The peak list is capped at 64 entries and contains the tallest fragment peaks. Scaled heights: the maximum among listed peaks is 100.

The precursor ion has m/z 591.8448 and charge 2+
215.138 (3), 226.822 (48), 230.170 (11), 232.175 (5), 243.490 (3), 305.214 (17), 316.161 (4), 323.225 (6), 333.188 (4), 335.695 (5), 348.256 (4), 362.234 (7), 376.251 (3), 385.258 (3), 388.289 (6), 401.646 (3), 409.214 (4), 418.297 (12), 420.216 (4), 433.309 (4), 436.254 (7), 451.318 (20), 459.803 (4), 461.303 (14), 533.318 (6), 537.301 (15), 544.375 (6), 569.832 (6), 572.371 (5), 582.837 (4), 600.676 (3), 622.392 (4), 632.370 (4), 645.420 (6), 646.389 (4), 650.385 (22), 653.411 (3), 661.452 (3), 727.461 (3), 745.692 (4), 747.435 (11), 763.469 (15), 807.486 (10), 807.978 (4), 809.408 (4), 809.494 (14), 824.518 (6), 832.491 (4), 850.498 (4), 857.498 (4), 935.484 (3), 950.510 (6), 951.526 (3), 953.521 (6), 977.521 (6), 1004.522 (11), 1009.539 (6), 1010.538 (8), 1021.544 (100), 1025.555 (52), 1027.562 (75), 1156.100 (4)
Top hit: [+304.2071]-MTILSTGR (98%)
Monoisotopic mass: 1181.6763 Da
Share of listed intensity explained: 19%
Cleavages seen: 5 of 7
Residues whose order the peaks leave open: T6-R8
Fragment annotation:
333.19  y3
420.22  y4
646.39  y6
747.44  y7
436.25  b1
537.30  b2
650.39  b3
763.47  b4
850.50  b5
316.16  y3-NH3
632.37  b3-H2O
832.49  b5-H2O
622.39  a3
582.84  precursor-H2O++
305.21  whole tag

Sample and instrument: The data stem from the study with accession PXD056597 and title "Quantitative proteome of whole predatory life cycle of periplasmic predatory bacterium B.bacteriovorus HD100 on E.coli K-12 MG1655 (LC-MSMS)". This one is from Bdellovibrio bacteriovorus HD100. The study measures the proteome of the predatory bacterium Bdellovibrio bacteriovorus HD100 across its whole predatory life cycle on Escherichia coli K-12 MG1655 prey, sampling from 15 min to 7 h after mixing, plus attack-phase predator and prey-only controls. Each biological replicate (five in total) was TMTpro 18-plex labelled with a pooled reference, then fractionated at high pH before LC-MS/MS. The sample: strain: HD100 and K-12 MG1655; material: cell pellet; genotype: wild type; medium: Ca/HEPES buffer. Enzyme: trypsin. Instrument: Orbitrap Fusion Lumos.